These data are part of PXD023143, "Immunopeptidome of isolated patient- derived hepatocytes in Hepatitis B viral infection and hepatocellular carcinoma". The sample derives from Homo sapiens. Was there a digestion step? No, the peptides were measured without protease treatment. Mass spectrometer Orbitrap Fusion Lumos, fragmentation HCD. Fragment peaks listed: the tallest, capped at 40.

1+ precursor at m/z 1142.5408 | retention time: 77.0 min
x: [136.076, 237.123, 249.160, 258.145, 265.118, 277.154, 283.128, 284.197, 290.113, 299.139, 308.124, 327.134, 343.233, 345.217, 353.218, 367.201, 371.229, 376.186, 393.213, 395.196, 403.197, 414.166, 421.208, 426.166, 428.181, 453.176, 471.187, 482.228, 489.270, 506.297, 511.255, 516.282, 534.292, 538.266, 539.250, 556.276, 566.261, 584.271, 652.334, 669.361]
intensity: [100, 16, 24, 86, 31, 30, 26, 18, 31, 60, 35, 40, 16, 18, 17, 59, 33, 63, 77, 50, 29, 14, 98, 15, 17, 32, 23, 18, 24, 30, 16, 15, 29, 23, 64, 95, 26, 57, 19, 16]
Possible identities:
* YYSGLIYTY	99%
PTMs: none
Theoretical neutral mass: 1141.5332 Da
Intensity explained: 55%
Cleavages seen: 5 of 8
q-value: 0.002
Neutral mass: 1141.534 Da
Marked peaks: [(283.128, "y2"), (327.134, "b2"), (414.166, "b3"), (471.187, "b4"), (584.271, "b5"), (265.118, "y2-H2O"), (428.181, "y3-H2O"), (453.176, "b4-H2O"), (566.261, "b5-H2O"), (299.139, "a2"), (556.276, "a5"), (258.145, "int. SGL"), (284.197, "int. GLI"), (290.113, "int. YSG-H2O"), (308.124, "int. YSG"), (371.229, "int. SGLI"), (421.208, "int. YSGL"), (136.076, "Imm-Y")]